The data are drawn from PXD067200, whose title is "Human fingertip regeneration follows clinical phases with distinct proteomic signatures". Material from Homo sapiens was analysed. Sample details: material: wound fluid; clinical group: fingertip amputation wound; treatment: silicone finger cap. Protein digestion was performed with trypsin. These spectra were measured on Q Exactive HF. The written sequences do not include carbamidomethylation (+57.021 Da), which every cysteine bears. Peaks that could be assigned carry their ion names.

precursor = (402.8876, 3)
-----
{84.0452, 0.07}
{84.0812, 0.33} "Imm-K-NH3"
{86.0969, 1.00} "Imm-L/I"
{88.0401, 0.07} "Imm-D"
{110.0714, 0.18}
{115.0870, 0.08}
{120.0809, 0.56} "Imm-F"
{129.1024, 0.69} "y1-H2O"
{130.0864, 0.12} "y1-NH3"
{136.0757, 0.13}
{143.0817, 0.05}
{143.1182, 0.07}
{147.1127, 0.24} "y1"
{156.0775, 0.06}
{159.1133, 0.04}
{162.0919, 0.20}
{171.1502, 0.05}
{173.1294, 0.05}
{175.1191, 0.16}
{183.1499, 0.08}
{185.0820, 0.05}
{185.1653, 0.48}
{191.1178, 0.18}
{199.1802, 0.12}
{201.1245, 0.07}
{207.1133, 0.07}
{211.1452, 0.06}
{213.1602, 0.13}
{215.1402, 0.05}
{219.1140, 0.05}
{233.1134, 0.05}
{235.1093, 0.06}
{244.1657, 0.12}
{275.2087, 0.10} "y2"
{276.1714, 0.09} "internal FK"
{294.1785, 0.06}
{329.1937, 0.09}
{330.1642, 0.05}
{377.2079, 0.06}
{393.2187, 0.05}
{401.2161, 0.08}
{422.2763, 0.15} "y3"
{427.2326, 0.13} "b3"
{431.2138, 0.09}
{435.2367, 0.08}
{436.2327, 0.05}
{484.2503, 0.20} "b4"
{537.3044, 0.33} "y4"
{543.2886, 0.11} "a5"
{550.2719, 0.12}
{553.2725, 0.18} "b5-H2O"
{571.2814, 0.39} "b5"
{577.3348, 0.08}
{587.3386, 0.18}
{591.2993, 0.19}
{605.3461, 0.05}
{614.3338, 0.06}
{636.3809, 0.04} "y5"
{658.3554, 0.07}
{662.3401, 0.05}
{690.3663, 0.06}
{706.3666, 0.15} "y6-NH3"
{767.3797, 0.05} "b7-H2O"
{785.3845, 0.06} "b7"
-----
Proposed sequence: (ac)-RLDGSVDFKK
Reliability: 85%
Alternative assignments: none of these [15%]
Chemical formula: C53H87N15O17
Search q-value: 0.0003
From protein: Fibrinogen gamma chain (FGG, P02679)
Protein's organism: Homo sapiens
Precursor neutral mass: 1205.641 Da